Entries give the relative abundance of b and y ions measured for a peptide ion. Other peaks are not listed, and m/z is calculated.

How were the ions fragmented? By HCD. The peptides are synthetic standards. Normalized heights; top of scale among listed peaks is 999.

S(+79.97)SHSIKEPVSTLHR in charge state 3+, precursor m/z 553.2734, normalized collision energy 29
613.3416(999) y5
405.2350(509) y7^2
809.4628(350) y7
633.8619(260) y11^2
526.3096(200) y4
712.4100(160) y6
175.1190(140) y1
312.1779(80) y2
533.8038(80) y9^2
523.2393(60) b9^2
307.1745(50) y5^2
938.5054(50) y8
849.3502(40) b7
392.0966(30) b3
473.7051(30) b8^2
590.3458(30) y10^2
702.3913(30) y12^2

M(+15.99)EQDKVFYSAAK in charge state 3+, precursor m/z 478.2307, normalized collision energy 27
539.2824(999) y5
686.3508(969) y6
376.2191(589) y4
643.3248(250) y11^2
578.8035(230) y10^2
747.3342(230) b6
147.1128(210) y1
343.6790(210) y6^2
785.4192(200) y7
218.1499(140) y2
520.1708(140) b4
289.1870(120) y3
514.7742(110) y9^2
277.0853(90) b2
270.1448(80) y5^2
405.1439(80) b3
894.4026(70) b7
374.1707(40) b6^2
447.7049(40) b7^2
188.6132(30) y4^2
393.2133(30) y7^2
324.6365(20) b5^2
529.2366(20) b8^2
913.5142(20) y8
1028.5411(20) y9

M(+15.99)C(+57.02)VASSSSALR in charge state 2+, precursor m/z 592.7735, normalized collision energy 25
778.4053(999) y8
407.1418(549) b3
308.0733(470) b2
877.4738(450) y9
707.3682(440) y7
478.1789(190) b4
620.3362(180) y6
533.3042(90) y5
1037.5044(70) y10
175.1190(50) y1
446.2722(40) y4
565.2109(40) b5
359.2401(30) y3
288.2030(20) y2
519.2559(20) y10^2

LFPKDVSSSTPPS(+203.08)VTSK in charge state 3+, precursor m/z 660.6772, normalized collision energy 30
918.4778(999) y7
459.7426(979) y7^2
261.1598(759) b2
1062.5466(549) b10
335.1925(450) y3
700.4028(380) b6
821.4251(300) y6
234.1448(180) y2
961.4989(180) b9
787.4349(170) b7
601.3344(150) b5
874.4669(140) b8
434.2609(110) y4
147.1128(90) y1
860.4360(40) y15^2
510.2664(20) y8^2

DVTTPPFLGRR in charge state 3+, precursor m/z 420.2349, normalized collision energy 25
522.8011(999) y9^2
421.7534(500) y7^2
472.2773(180) y8^2
215.1026(110) b2
373.2270(40) y6^2
175.1190(20) y1
316.1503(20) b3
745.4468(20) y6
842.4995(10) y7

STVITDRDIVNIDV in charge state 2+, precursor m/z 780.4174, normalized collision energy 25
1100.5946(999) b10
1214.6376(779) b11
607.8224(729) b11^2
1001.5262(579) b9
664.3644(460) b12^2
233.1132(340) y2
288.1554(240) b3
346.1973(190) y3
1159.5953(190) y10
460.2402(180) y4
550.8010(170) b10^2
1327.7216(170) b12
401.2395(160) b4
721.8779(130) b13^2
888.4421(120) b8
189.0870(110) b2
1272.6794(110) y11
501.2667(100) b9^2
559.3086(70) y5
1058.5476(60) y9
773.4152(50) b7
118.0863(40) y1
502.2871(40) b5
1442.7485(40) b13
444.7247(30) b8^2
1371.7478(30) y12
943.5208(20) y8
617.3141(10) b6

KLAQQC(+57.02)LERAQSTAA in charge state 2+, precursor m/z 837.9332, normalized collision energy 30
793.4094(999) b14^2
663.8510(710) b11^2
757.8908(686) b13^2
1106.5259(505) y10
707.3670(470) b12^2
1234.5845(445) y11
1433.6802(433) y13
704.3686(349) y7
833.4112(289) y8
1362.6431(289) y12
946.4952(265) y9
313.2234(217) b3
242.1863(205) b2
971.4979(120) b8
161.0921(108) y2
599.8217(108) b10^2
1127.5990(108) b9
569.3406(96) b5
842.4553(96) b7
1198.6361(96) b10
1546.7642(96) y14
729.3712(84) b6
349.1718(72) y4
564.3032(72) b9^2
1326.6947(72) b11
441.2820(60) b4
477.2303(60) y5
262.1397(48) y3
717.3437(48) y13^2
773.8857(36) y14^2
1413.7267(36) b12
548.2675(24) y6

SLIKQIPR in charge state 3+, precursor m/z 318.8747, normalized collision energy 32
272.1717(999) y2
513.3143(849) y4
175.1190(450) y1
641.4093(380) y5
385.2558(210) y3
321.2083(150) y5^2
201.1234(140) b2
570.3610(110) b5
257.1608(50) y4^2
314.2074(40) b3
754.4934(30) y6
136.5895(20) y2^2

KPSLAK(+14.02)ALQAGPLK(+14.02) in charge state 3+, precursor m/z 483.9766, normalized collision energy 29
661.4138(999) y13^2
612.8873(250) y12^2
569.3713(50) y11^2
512.8293(40) y10^2
161.1284(30) y1
499.3239(30) y5
811.5036(30) y8
226.1550(20) b2
428.2867(20) y4
627.3824(20) y6
740.4665(20) y7
540.3322(10) b11^2
645.4006(10) b13^2

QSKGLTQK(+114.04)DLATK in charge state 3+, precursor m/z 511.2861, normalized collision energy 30
547.3086(999) y5
789.4465(759) y6
248.1605(559) y2
147.1128(549) y1
432.2816(519) y4
319.1976(460) y3
702.3963(440) y12^2
509.7800(320) y8^2
743.4046(220) b7
395.2269(200) y6^2
615.3461(180) b6
658.8802(140) y11^2
514.2984(130) b5
216.0979(120) b2
917.5051(120) y7
459.2562(100) y7^2
493.2749(90) b8^2
693.3728(90) b12^2
594.8328(80) y10^2
401.2143(60) b4
607.3304(60) b10^2
1018.5527(60) y8
566.3220(50) y9^2
308.1767(40) b6^2

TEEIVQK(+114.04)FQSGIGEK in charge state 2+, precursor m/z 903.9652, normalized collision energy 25
865.4414(999) y8
1235.6378(939) y10
360.1401(909) b3
1107.5793(859) y9
473.2242(739) b4
1334.7063(739) y11
333.1768(559) y3
590.3144(529) y6
788.9201(480) y13^2
718.3730(420) y7
231.0975(400) b2
618.3226(350) y10^2
572.2926(300) b5
503.2824(290) y5
942.4891(270) b7
700.3512(210) b6
1217.6161(210) b9
724.3988(190) y12^2
667.8568(180) y11^2
1089.5575(160) b8
147.1128(140) y1
554.2933(140) y9^2
1474.7537(110) b12
276.1554(90) y2
1447.7904(90) y12